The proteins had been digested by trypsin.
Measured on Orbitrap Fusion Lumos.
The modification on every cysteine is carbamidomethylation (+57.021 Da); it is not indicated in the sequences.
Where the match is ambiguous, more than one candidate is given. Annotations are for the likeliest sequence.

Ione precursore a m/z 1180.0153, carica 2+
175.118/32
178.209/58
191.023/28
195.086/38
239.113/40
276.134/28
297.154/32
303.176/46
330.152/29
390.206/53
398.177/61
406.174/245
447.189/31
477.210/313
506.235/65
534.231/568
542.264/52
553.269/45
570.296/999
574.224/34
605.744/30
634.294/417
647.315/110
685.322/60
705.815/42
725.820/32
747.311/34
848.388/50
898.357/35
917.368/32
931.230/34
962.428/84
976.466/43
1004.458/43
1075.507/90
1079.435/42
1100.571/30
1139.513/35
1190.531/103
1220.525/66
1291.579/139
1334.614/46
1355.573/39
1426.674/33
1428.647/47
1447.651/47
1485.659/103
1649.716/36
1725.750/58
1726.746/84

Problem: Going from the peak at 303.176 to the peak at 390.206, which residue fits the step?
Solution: The two peaks differ by 87.030; this matches serine (S), residue mass 87.032.

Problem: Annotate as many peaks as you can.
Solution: y1 at 175.118 | y3 at 303.176 | y4 at 390.206 | y6 at 634.294 | y10 at 1139.513 | y12 at 1355.573 | b3 at 406.174 | b4 at 477.210 | b5 at 534.231 | b6 at 647.315 | b9 at 1004.458 | b11 at 1220.525 | b13 at 1447.651 | b15 at 1725.750 | y6-CH4SO at 570.296 | y7-CH4SO at 685.322 | y8-CH4SO at 848.388 | y9-CH4SO at 962.428 | y10-CH4SO at 1075.507 | y11-CH4SO at 1190.531 | y12-CH4SO at 1291.579 | y13-CH4SO at 1428.647 | y14-CH4SO at 1485.659 | a5 at 506.235 | a9 at 976.466 | internal-GH at 195.086 | internal-HT at 239.113 | internal-FAG at 276.134 | b15 isotope at 1726.746

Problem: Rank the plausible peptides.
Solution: [Gln->pyro-Glu]-QFFAGLYGHTDLNYDPM[Oxidation]SAGR
Confidence in the match: 99%
Runners-up: nothing close